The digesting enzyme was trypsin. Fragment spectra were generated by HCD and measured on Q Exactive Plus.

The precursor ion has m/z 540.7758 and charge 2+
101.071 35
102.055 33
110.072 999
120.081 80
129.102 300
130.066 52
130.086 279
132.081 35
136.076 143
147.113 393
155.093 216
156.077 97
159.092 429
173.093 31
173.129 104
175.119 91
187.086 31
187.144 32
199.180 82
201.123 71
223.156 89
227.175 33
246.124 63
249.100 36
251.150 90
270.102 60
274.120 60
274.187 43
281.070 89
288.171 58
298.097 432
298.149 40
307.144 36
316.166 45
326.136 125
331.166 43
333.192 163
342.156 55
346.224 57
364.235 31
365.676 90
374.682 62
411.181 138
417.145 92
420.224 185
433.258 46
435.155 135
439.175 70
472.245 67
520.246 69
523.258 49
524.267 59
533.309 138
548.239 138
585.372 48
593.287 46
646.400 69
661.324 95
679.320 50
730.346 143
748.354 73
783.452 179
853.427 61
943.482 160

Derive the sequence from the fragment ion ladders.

Precursor: m/z 540.7758; charge: 2+; neutral mass: 1079.537 Da.

y series from the C-terminal end, starting value H2O + H+ (19.018):
y1 147.113: +128.095 = K
y2 333.192: +186.079 = W
y3 420.224: +87.032 = S
y4 533.309: +113.085 = L/I
y6 783.452: +250.143 = tentatively H + L/I, order unknown
y7 943.482: +160.030 = C(+57.02)
Final y -> MH+: 137.06 = H

The b-ion series, read from the N-terminus, with a start of 1.007 (one proton):
b2 298.097: +297.090 = tentatively C(+57.02) + H, order unknown
b3 435.155: +137.058 = H
b4 548.239: +113.084 = L/I
b5 661.324: +113.085 = L/I
b6 748.354: +87.030 = S
From the last b ion to the whole peptide (MH+ - H2O): 314.18 = tentatively K + W, order unknown

The peptide in the match is HC[Carbamidomethyl]HILSWK, at 1079.533 Da by calculation. These steps cannot tell L from I.

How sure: near certain
What each peak is: 110.07 [H immonium], 298.10 [b2], 159.09 [W immonium], 147.11 [y1], 129.10 [y1-H2O], 130.09 [y1-NH3], 420.22 [y3], 783.45 [y6], 333.19 [y2], 943.48 [y7], 730.35 [b6-H2O], 533.31 [y4], 411.18 [internal C[Carbamidomethyl]HI], 548.24 [b4], 435.16 [b3], 173.13 [internal LS-CO], 661.32 [b5], 417.15 [b3-H2O], 251.15 [internal HI], 365.68 [b6-H2O++], 223.16 [internal HI-CO], 199.18 [internal IL-CO], 748.35 [b6], 201.12 [internal LS], 520.25 [a4], 472.25 [y7++], 246.12 [internal SW-CO], 374.68 [b6++], 274.12 [internal SW], 270.10 [a2], 524.27 [internal C[Carbamidomethyl]HIL], 316.17 [y2-NH3], 331.17 [b5++], 227.18 [internal IL], 364.24 [internal HIL]